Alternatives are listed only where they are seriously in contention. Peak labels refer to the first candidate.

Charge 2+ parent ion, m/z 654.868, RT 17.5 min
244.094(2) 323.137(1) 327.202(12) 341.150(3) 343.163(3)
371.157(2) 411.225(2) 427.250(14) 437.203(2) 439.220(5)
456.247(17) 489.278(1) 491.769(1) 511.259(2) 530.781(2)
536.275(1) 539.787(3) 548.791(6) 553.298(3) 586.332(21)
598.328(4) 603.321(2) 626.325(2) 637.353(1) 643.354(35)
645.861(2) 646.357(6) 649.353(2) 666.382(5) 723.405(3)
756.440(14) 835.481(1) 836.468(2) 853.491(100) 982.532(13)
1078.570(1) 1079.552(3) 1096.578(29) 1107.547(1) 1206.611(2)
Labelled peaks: y4 = 489.278, y5 +P = 586.332, y6 +G = 643.354, y7 +L = 756.440, y8 +P = 853.491, y8^2+ = 427.250, y9 +E = 982.532, y9^2+ = 491.769, y10 +N = 1096.578, y10^2+ = 548.791, y11^2+ +V = 598.328, b3 +LVN = 327.202, b4 +E = 456.247, b5 +P = 553.298, b6 +L = 666.382, b7 +G = 723.405, y6-NH3 = 626.325, y8-H2O = 835.481, y8-NH3 = 836.468, y10-H2O = 1078.570, y10-NH3 = 1079.552, y10-H2O^2+ = 539.787, b4-NH3 = 439.220, b5-NH3 = 536.275, b6-NH3 = 649.353, p-H2O^2+ = 645.861, p-NH3^2+ = 646.357, internal-NE = 244.094, internal-VNE = 343.163
Plausible peptides:
#1 LVNEPLGPSLNR - confident
Molecular formula: C57H97N17O18
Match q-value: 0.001
Neutral mass: 1307.721 Da
Specificity: one end was not made by the enzyme
Order not fixed by the main ion series: S9-R12

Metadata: The study's record names Pichia kudriavzevii and Pichia kluyveri. Conditions of this sample: material: cells from culture; treatment: mono-culture. The protein sample was treated with trypsin for digestion. Measurements were performed with timsTOF Pro as the instrument.